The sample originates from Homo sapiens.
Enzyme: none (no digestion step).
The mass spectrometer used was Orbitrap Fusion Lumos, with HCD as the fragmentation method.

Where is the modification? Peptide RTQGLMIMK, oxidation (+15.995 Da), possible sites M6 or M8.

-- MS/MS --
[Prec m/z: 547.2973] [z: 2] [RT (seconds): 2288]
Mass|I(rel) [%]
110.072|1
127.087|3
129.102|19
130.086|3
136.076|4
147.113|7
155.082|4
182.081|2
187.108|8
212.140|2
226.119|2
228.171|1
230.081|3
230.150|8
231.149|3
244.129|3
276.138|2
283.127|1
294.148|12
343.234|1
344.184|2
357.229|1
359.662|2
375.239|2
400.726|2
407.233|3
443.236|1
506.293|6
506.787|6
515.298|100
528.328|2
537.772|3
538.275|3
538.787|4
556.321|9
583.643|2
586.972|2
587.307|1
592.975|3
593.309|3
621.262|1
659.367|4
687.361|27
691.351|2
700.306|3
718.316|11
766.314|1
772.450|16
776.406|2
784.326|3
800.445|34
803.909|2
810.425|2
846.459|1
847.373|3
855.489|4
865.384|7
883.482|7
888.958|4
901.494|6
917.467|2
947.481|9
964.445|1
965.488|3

Ion evidence (y2 at 294.148, b6 at 687.361 and b7 at 800.445) fits M8, not M6. The site is M8: RTQGLMIM[+15.9949]K.

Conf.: 0.99
Assigned peaks: y1 +K (147.11), y2 +M[+15.9949] (294.15), y3 +I (407.23), y4 +M (538.28), b4 (443.24), b5 +L (556.32), b6 +M (687.36), b6(2+) (344.18), b7 +I (800.45), b7(2+) (400.73), b8 +M[+15.9949] (947.48), y1-H2O (129.10), y1-NH3 (130.09), y2-CH4SO (230.15), y2-H2O (276.14), y3-CH4SO (343.23), y6-NH3 (691.35), b8-CH4SO (883.48), a5 (528.33), a6 (659.37), a7 (772.45), p-CH4SO(2+) (515.30), p-NH3(2+) (538.79)
Probable second peptide in the scan: KVFPGGSHTY, 2+, precursor 546.78. Ions: y1 (182.08), b2 (228.17), y2 (283.13), b3 (375.24), y6 (621.26), y7 (718.32), b8 (810.43), y8 (865.38)